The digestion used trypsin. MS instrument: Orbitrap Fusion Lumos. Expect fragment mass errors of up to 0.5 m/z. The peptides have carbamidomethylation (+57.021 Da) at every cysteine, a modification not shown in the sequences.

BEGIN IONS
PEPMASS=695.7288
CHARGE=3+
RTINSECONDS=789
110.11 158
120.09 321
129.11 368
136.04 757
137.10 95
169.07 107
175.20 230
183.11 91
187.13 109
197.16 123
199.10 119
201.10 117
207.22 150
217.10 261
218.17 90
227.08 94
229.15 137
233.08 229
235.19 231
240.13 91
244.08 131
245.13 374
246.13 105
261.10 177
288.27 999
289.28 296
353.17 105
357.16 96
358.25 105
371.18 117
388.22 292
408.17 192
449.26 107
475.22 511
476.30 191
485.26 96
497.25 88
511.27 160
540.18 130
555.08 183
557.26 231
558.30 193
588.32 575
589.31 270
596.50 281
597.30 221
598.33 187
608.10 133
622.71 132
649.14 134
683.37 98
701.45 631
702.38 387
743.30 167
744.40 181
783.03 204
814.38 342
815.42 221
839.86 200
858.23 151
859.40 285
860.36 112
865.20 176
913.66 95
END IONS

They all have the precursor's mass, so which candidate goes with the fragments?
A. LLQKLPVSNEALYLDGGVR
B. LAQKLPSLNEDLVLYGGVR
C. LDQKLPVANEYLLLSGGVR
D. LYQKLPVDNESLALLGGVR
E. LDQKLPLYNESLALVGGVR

Answer: C

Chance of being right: 99%
Peak annotations:
y1: 175.20
y4: 388.22
y5: 475.22
y6: 588.32
y7: 701.45
y8: 814.38
y14^2+: 744.40
y16^2+: 865.20
b2: 229.15
b3: 357.16
b4: 485.26
b10^2+: 555.08
y4-NH3: 371.18
y7-H2O: 683.37
a2: 201.10
imm(Y): 136.04
y5 isotope: 476.30
y6 isotope: 589.31
y8 isotope: 815.42